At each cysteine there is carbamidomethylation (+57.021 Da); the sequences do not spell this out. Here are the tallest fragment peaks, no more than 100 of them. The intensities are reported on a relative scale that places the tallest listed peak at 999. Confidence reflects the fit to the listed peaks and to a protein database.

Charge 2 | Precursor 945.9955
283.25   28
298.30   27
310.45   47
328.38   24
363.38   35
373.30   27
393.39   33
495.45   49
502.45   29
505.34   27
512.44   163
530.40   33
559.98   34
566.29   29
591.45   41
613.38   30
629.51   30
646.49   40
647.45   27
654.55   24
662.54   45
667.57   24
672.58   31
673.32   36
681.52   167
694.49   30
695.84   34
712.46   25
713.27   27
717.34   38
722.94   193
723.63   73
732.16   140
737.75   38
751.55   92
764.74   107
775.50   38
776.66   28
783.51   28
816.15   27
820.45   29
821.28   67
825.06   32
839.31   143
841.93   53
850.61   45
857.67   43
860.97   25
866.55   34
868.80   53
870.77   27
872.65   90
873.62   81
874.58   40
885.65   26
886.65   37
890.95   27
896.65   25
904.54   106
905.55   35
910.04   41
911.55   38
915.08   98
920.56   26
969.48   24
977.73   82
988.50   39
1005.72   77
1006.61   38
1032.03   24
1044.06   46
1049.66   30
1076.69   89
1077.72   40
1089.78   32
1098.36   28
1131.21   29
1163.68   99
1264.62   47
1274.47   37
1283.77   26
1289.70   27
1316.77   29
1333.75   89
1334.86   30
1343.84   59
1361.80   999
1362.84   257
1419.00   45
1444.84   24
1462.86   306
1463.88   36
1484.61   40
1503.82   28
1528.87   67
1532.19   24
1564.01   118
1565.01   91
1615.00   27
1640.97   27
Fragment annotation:
646.49 y6
775.50 y7
904.54 y8
1005.72 y9
1076.69 y10
1163.68 y11
1361.80 y13
681.52 y13 2+
1462.86 y14
732.16 y14 2+
1564.01 y15
839.31 y16 2+
328.38 b3
530.40 b5
629.51 y6-NH3
1343.84 y13-H2O
1444.84 y14-H2O
722.94 y14-H2O 2+
512.44 b5-H2O
905.55 y8 isotope
1006.61 y9 isotope
1077.72 y10 isotope
1362.84 y13 isotope
1463.88 y14 isotope
1565.01 y15 isotope
Hits:
- TLLTTPTSATT[Formyl]ESGIEIK	very likely
Formula: C81H139N19O32; Calculated monoisotopic mass: 1889.9834 Da; Mass error: -3.7 ppm; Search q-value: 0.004; Protein's organism: Drosophila melanogaster; Order not fixed by the main ion series: T1-L2, P6-T7, S13-K18

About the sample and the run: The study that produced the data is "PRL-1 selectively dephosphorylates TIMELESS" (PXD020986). Organism: Drosophila melanogaster. Experimental condition: strain: S2; material: cells, immunoprecipitated gel band. The peptides result from digestion with trypsin. Instrument: LTQ Orbitrap Elite, CID. Fragment m/z values are accurate only to about 0.5.